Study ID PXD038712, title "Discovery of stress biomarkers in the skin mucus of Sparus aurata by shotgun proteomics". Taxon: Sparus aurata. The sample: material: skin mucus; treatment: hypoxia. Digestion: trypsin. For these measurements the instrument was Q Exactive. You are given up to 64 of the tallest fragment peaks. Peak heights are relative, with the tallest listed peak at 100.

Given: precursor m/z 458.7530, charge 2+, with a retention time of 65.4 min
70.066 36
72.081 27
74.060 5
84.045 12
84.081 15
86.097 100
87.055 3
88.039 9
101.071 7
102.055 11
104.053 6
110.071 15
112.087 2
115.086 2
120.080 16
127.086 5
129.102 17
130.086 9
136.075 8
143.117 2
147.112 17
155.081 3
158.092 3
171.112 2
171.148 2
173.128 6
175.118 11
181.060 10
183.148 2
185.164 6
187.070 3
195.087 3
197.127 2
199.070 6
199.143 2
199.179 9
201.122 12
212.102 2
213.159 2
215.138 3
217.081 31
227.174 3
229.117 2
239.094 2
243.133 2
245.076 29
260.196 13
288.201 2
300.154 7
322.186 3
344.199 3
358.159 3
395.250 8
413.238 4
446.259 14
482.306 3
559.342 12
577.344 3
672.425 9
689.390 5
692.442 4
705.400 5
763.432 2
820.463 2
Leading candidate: DELIGEIK
P(correct): 99%
Competing matches: -
Bonds covered: 5 of 7; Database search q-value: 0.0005; Protein: D-3-phosphoglycerate dehydrogenase (PHGDH, A0A671YUI3); Protein positions: 39-46
Fragment ions:
imm. E-H2O	84.045
imm. K-NH3	84.081
imm. L/I	86.097
a1	88.039
imm. E	102.055
y1-H2O	129.102
y1-NH3	130.086
internal-IG-CO	143.117
y1	147.112
internal-IG	171.112
internal-GE	187.070
internal-LI-CO	199.179
internal-EL-CO	215.138
a2	217.081
internal-LI	227.174
internal-EL	243.133
b2	245.076
y2	260.196
internal-IGE	300.154
b3	358.159
internal-ELIG	413.238
y4	446.259
y5	559.342
y6	672.425